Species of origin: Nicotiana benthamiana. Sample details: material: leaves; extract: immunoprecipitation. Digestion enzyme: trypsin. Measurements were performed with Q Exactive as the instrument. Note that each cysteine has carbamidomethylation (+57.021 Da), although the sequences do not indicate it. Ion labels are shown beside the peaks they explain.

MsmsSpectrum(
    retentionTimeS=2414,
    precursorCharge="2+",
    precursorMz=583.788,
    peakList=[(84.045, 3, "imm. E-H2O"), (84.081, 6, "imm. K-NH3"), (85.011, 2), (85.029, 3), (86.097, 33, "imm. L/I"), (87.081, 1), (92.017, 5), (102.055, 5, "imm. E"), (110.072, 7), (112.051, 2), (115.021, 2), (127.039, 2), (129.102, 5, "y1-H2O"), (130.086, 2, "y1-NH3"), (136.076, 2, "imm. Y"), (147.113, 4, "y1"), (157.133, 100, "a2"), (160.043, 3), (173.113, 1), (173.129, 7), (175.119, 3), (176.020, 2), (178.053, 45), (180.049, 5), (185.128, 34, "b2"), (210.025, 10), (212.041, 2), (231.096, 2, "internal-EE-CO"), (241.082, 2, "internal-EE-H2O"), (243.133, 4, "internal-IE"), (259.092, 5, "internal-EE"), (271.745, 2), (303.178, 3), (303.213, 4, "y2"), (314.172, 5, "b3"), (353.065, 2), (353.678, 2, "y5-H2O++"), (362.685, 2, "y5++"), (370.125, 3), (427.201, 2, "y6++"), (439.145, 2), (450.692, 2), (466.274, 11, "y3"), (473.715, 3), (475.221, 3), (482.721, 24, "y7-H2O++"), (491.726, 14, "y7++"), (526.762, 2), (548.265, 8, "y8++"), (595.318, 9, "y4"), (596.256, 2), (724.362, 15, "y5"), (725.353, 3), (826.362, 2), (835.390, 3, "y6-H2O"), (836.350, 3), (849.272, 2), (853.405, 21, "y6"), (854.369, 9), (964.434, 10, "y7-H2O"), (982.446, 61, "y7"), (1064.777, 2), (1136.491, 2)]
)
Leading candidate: AIEEEEYRK
Confidence: 0.99
Mods: none | Chemical formula: C50H79N13O19 | Calculated monoisotopic mass: 1165.5615 Da | Explained intensity: 73% | Cleavages seen: 8 of 8 | Neutral mass: 1165.561 Da | Order not shown by the fragments: none